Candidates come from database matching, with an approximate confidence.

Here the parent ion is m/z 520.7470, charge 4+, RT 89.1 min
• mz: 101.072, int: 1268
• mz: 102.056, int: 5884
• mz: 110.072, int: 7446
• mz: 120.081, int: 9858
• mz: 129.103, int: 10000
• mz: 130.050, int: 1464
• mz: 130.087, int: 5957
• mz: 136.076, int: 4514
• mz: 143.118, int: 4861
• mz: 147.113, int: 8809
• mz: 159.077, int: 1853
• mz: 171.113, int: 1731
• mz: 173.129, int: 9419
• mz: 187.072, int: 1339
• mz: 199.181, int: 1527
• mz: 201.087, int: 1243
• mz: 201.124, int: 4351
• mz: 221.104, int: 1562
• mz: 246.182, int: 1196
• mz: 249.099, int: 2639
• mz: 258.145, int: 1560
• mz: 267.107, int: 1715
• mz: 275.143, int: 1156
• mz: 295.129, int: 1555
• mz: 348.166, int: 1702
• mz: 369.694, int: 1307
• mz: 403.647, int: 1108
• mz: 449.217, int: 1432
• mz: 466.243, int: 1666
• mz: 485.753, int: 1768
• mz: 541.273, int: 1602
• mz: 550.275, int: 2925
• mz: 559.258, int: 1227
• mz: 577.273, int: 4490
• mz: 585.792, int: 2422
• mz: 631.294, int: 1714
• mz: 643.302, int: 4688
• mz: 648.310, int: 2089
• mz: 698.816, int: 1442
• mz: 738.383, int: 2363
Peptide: EVHTQAEN[Deamidated]AEFMRNFQK
Reliability: 0.90
Lower-ranked matches: -
Precursor error: +5.2 ppm; Protein's organism: Homo sapiens; Order taken from the database: E1-E7, M12-Q16
Annotation:
• mz: 101.072, int: 1268 <Q immonium>
• mz: 102.056, int: 5884 <a1>
• mz: 110.072, int: 7446 <H immonium>
• mz: 120.081, int: 9858 <F immonium>
• mz: 129.103, int: 10000 <y1-H2O>
• mz: 130.050, int: 1464 <unassigned>
• mz: 130.087, int: 5957 <y1-NH3>
• mz: 136.076, int: 4514 <unassigned>
• mz: 143.118, int: 4861 <unassigned>
• mz: 147.113, int: 8809 <y1>
• mz: 159.077, int: 1853 <internal N[Deamidated]A-CO>
• mz: 171.113, int: 1731 <unassigned>
• mz: 173.129, int: 9419 <unassigned>
• mz: 187.072, int: 1339 <internal N[Deamidated]A>
• mz: 199.181, int: 1527 <unassigned>
• mz: 201.087, int: 1243 <internal AE>
• mz: 201.124, int: 4351 <a2>
• mz: 221.104, int: 1562 <unassigned>
• mz: 246.182, int: 1196 <unassigned>
• mz: 249.099, int: 2639 <unassigned>
• mz: 258.145, int: 1560 <y2-NH3>
• mz: 267.107, int: 1715 <unassigned>
• mz: 275.143, int: 1156 <y6(3+)>
• mz: 295.129, int: 1555 <unassigned>
• mz: 348.166, int: 1702 <b3-H2O>
• mz: 369.694, int: 1307 <unassigned>
• mz: 403.647, int: 1108 <unassigned>
• mz: 449.217, int: 1432 <b4-H2O>
• mz: 466.243, int: 1666 <internal VHTQ>
• mz: 485.753, int: 1768 <y7(2+)>
• mz: 541.273, int: 1602 <y8-H2O(2+)>
• mz: 550.275, int: 2925 <y8(2+)>
• mz: 559.258, int: 1227 <unassigned>
• mz: 577.273, int: 4490 <b5-H2O>
• mz: 585.792, int: 2422 <y9(2+)>
• mz: 631.294, int: 1714 <unassigned>
• mz: 643.302, int: 4688 <y10(2+)>
• mz: 648.310, int: 2089 <b6-H2O>
• mz: 698.816, int: 1442 <y11-H2O(2+)>
• mz: 738.383, int: 2363 <unassigned>

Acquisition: The analysed material came from Homo sapiens. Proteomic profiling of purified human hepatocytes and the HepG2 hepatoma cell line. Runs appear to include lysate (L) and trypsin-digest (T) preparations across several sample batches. Recorded for this sample: method: Q Exactive, LC-MS/MS. The protease used was trypsin. Frag. method: HCD.